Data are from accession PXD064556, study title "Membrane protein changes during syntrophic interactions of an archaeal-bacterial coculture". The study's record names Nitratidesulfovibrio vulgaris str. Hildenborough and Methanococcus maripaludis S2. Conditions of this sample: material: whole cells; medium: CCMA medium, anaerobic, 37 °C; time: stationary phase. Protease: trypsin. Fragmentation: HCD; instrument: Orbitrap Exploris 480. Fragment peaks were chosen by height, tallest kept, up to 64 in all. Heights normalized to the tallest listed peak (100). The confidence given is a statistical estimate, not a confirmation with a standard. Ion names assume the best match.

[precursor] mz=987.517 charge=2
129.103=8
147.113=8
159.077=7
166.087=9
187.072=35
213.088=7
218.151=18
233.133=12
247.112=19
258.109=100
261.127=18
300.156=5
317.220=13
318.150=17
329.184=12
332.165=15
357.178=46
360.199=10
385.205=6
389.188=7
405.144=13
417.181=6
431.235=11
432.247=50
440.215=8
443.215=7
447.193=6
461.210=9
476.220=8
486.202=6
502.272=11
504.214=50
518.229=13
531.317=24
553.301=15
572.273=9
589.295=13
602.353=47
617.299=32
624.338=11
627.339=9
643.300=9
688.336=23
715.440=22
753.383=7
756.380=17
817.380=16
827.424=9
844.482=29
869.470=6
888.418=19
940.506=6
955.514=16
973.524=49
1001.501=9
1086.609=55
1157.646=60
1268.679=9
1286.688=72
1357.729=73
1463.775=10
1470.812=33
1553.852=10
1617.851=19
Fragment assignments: 147.113 = y1 +K; 218.151 = y2 +A; 317.220 = y3 +V; 432.247 = y4 +D; 531.317 = y5 +V; 602.353 = y6 +A; 715.440 = y7 +I; 844.482 = y8 +E; 973.524 = y9 +E; 1086.609 = y10 +L; 1157.646 = y11 +A; 1286.688 = y12 +E; 1357.729 = y13 +A; 1470.812 = y14 +L; 1617.851 = y15 +M[+15.9949]; 187.072 = b2 +DA; 258.109 = b3 +A; 357.178 = b4 +V; 504.214 = b5 +M[+15.9949]; 617.299 = b6 +L; 688.336 = b7 +A; 817.380 = b8 +E; 888.418 = b9 +A; 1001.501 = b10 +L; 129.103 = y1-H2O; 955.514 = y9-H2O; 1268.679 = y12-H2O; 1553.852 = y15-CH4SO; 440.215 = b5-CH4SO; 486.202 = b5-H2O; 553.301 = b6-CH4SO; 624.338 = b7-CH4SO; 753.383 = b8-CH4SO; 159.077 = a2; 329.184 = a4; 476.220 = a5; 233.133 = int. M[+15.9949]L-CO; 247.112 = int. VM[+15.9949]; 261.127 = int. M[+15.9949]L; 318.150 = int. AVM[+15.9949]; 332.165 = int. M[+15.9949]LA; 360.199 = int. VM[+15.9949]L; 389.188 = int. AAVM[+15.9949]; 431.235 = int. AVM[+15.9949]L; 443.215 = int. EALE; 461.210 = int. M[+15.9949]LAE
Candidate sequences:
1. DAAVM[+15.9949]LAEALEEIAVDVAK (near certain, 99%)
Mods: oxidation on M5
Elemental formula: C85H144N20O31S
Share of listed intensity explained: 87%
Bonds covered: 17 of 18
Observed mass: 1973.019 Da
Stretches of unproven order: D1-A2